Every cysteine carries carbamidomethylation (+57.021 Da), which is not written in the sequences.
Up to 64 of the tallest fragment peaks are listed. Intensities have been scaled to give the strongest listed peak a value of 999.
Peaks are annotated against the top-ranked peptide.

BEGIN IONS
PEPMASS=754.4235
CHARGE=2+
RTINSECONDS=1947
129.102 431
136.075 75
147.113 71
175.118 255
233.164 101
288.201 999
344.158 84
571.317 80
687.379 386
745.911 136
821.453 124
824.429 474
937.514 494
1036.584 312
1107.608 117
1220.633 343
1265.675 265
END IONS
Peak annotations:
- y2, 288.201
- y8, 937.514
- y7, 824.429
- y6, 687.379
- b12, 1220.633
- y9, 1036.584
- y12, 1265.675
- y1, 175.118
- prec-NH3^2, 745.911
- b8, 821.453
- y10, 1107.608
- b6, 571.317
Peptide call: KNSAAVLHGINDLR (0.99)
Elemental formula: C64H110N22O20 | Precursor error: +3.8 ppm | Share of listed intensity explained: 84% | Bonds covered: 8 of 13 | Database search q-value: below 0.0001 | Neutral mass: 1506.832 Da | Residues the ladder does not order: K1-N2, S3-A4, G9-D12

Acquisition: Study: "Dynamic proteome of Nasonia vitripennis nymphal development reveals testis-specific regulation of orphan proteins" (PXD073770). In terms of species, the sample is from Nasonia vitripennis. The peptides come from proteins digested with trypsin. Data were collected on Q Exactive HF.